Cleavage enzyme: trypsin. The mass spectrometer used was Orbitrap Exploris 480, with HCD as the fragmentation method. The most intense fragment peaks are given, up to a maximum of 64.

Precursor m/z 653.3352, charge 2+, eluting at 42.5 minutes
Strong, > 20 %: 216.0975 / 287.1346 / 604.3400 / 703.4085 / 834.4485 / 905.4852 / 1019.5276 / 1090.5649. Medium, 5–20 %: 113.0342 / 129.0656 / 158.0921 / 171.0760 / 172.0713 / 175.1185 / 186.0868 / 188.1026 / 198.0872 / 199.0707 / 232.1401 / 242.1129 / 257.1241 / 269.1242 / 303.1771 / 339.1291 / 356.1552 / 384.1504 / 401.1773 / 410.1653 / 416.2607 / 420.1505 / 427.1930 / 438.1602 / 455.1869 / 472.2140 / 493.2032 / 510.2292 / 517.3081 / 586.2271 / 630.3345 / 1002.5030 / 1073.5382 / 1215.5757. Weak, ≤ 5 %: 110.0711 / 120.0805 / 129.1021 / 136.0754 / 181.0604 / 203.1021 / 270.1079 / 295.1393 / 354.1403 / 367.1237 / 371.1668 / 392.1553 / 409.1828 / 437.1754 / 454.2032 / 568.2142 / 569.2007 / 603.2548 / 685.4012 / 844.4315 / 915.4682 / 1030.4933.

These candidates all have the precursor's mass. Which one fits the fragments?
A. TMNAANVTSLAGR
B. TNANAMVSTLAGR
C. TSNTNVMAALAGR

Answer: B
Matched b and y ions by option: 7 for A, 16 for B and 4 for C.

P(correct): 0.99
Assignments:
mz,ion
175.1185,y1
232.1401,y2
303.1771,y3
416.2607,y4
517.3081,y5
604.3400,y6
703.4085,y7
834.4485,y8
905.4852,y9
1019.5276,y10
1090.5649,y11
216.0975,b2
287.1346,b3
401.1773,b4
472.2140,b5
603.2548,b6
158.0921,y1-NH3
685.4012,y7-H2O
1002.5030,y10-NH3
1073.5382,y11-NH3
198.0872,b2-H2O
199.0707,b2-NH3
269.1242,b3-H2O
270.1079,b3-NH3
384.1504,b4-NH3
454.2032,b5-H2O
455.1869,b5-NH3
586.2271,b6-NH3
188.1026,a2
129.0656,int AG
186.0868,int NA
257.1241,int ANA
371.1668,int NANA